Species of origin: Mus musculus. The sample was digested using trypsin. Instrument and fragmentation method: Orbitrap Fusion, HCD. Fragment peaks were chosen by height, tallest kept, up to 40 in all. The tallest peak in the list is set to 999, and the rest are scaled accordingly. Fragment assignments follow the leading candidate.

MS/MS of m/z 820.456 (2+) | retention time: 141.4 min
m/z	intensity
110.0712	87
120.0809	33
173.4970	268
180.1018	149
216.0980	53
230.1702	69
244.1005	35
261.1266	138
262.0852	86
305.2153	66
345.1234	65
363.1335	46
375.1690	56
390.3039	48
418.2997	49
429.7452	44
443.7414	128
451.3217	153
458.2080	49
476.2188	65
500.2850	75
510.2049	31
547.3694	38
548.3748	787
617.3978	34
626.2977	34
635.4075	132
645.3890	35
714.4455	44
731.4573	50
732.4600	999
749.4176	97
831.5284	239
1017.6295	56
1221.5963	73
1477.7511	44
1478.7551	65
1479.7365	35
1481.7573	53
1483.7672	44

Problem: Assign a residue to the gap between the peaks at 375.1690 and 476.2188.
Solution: gap=101.0498; residue=threonine (T); residue mass=101.0477

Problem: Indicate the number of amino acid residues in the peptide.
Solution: It contains 12 residues.

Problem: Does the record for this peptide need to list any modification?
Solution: Reportable modification: yes; oxidation on M2 and a TMTpro tag on K12.

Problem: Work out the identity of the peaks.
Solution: 732.4600 y4 | 548.3748 y2 | 831.5284 y5 | 451.3217 y1 | 261.1266 b2 | 635.4075 y3 | 262.0852 int(M[Oxidation]N) | 305.2153 whole tag | 476.2188 b4 | 345.1234 int(M[Oxidation]NT-H2O) | 375.1690 b3 | 1017.6295 y7 | 216.0980 int(NT) | 458.2080 b4-H2O | 363.1335 int(M[Oxidation]NT) | 714.4455 y4-H2O | 617.3978 y3-H2O | 120.0809 imm. F | 510.2049 int(M[Oxidation]NTF)

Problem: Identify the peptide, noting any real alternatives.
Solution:
* IM[Oxidation]NTFSVVPSPK[TMTpro] (almost certain)

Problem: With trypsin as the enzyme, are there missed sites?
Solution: No missed sites.

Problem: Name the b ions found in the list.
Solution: b2, b3 and b4.

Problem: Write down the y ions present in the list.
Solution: y1, y2, y3, y4, y5 and y7.

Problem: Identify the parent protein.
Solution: Tubulin beta-3 chain (Tubb3, Q9ERD7), residues 163 to 174 (not unique: other genes encoding it, 3).